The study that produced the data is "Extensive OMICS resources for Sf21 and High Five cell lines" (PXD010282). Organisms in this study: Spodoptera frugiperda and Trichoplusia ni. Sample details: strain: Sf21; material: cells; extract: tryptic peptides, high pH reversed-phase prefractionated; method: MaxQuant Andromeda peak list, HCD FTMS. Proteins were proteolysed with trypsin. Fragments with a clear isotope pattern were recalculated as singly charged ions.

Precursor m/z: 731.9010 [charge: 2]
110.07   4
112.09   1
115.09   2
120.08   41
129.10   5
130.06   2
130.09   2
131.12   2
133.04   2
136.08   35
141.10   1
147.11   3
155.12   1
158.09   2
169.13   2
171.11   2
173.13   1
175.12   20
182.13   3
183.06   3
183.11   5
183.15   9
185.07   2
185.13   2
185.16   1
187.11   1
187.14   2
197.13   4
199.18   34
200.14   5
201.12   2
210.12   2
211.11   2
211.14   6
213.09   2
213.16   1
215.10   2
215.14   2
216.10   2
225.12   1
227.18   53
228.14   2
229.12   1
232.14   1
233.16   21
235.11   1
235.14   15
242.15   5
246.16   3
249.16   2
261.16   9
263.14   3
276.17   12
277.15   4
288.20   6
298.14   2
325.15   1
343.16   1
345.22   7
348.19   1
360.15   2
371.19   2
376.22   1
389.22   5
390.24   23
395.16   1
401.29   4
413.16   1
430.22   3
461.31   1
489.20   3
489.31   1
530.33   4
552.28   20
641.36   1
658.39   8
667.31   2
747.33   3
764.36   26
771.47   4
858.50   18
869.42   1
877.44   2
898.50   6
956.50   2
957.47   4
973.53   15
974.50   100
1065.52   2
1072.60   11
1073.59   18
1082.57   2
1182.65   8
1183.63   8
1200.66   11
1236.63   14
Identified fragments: 175.12 is y(1), 276.17 is y(2), 552.28 is y(4), 667.31 is y(5), 764.36 is y(6), 877.44 is y(7), 974.50 is y(8), 1236.63 is y(10), 227.18 is b(2), 390.24 is b(3), 489.31 is b(4), 158.09 is y(1)-NH3, 747.33 is y(6)-NH3, 430.22 is y(7)-H2O++, 957.47 is y(8)-NH3, 199.18 is a(2), 461.31 is a(4), 169.13 is internal-VP-CO, 183.15 is internal-PL-CO, 197.13 is internal-VP, 211.14 is internal-PL, 213.09 is internal-PD, 235.14 is internal-YV-CO, 249.16 is internal-IY-CO, 263.14 is internal-YV, 277.15 is internal-IY, 360.15 is internal-PDF, 376.22 is internal-IYV, 489.20 is internal-PDFE, 112.09 is immonium R-NH3, 120.08 is immonium F, 136.08 is immonium Y
Top candidate: LIYVPLPDFETR - firm
Chemical formula: C70H107N15O19; Calculated mass: 1461.7868 Da; Mass error: +0.5 ppm; Explained intensity: 63%; Bonds covered: 9 of 11; Order not fixed by the main ion series: F9-E10